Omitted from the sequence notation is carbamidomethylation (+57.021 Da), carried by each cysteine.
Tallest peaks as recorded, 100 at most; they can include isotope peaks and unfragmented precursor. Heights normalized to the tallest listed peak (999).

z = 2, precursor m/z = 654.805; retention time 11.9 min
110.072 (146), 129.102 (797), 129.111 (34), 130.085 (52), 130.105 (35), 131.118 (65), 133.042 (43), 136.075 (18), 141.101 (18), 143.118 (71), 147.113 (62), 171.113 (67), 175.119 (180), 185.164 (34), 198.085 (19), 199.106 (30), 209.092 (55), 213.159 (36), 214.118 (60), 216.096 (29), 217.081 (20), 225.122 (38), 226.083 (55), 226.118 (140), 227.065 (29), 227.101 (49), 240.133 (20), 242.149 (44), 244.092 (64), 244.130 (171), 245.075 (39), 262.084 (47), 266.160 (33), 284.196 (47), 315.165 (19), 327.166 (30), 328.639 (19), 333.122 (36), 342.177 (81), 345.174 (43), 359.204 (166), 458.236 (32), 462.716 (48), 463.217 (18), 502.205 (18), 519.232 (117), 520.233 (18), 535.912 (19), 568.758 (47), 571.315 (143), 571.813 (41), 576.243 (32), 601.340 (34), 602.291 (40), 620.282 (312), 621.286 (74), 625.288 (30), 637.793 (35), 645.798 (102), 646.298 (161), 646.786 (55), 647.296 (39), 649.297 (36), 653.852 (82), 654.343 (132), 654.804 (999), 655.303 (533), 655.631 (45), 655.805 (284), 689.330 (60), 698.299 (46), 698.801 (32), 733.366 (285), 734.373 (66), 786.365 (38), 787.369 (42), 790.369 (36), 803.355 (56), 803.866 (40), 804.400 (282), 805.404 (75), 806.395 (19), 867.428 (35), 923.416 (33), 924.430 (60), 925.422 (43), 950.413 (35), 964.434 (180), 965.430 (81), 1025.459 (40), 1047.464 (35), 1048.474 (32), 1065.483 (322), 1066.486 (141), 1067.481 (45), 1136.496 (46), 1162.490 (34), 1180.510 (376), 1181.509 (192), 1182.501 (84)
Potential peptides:
#1 KDTCALTCPSR - 0.99
Modified residues: only the fixed ones
Chemical formula: C51H89N17O19S2
Monoisotopic mass: 1307.5962 Da
Explained intensity: 63%
Backbone bonds with an ion: 10 of 10
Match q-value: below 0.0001
Residues the ladder does not order: none
Peak labels: precursor++ at 654.80 | precursor++ 13C at 655.30 | y10 at 1180.51 | y9 at 1065.48 | y5 at 620.28 | y6 at 733.37 | precursor++ 13C2 at 655.81 | y7 at 804.40 | y10 13C at 1181.51 | y1 at 175.12 | y8 at 964.43 | b2 at 244.13 | y3 at 359.20 | precursor-NH3++ at 646.30 | y9 13C at 1066.49 | b2-H2O at 226.12 | y4 at 519.23 | precursor-H2O++ at 645.80 | y8 13C at 965.43 | y3-NH3 at 342.18 | y7 13C at 805.40 | y5 13C at 621.29 | y6 13C at 734.37 | b6 at 689.33 | b2-NH3 at 227.10 | TC internal at 262.08 | y9 13C2 at 1067.48 | b3 at 345.17 | immonium C(cam) at 133.04 | y7-NH3 at 787.37 | b7 at 790.37 | TCA internal at 333.12 | b8 at 950.41 | b9 at 1047.46 | y10-H2O at 1162.49 | b9 13C at 1048.47 | b5 at 576.24 | b3-H2O at 327.17 | DT internal at 217.08 | y4-NH3 at 502.21 | y4 13C at 520.23

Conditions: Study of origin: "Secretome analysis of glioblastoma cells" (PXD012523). This one is from Homo sapiens. Conditioned medium filtered and concentrated (10 kDa), ethanol-precipitated, trypsin in-solution digest, SPE desalting; 1 µg peptide on nano-RSLC C18 50 cm, 180 min gradient, Q Exactive Plus, DDA top15 HCD. Sample details: strain: LN308 glioblastoma cell line; material: conditioned medium (secretome); medium: serum-free DMEM; extract: ethanol-precipitated proteins, tryptic digest. Proteins were cut into peptides with trypsin. Ion dissociation was performed by HCD.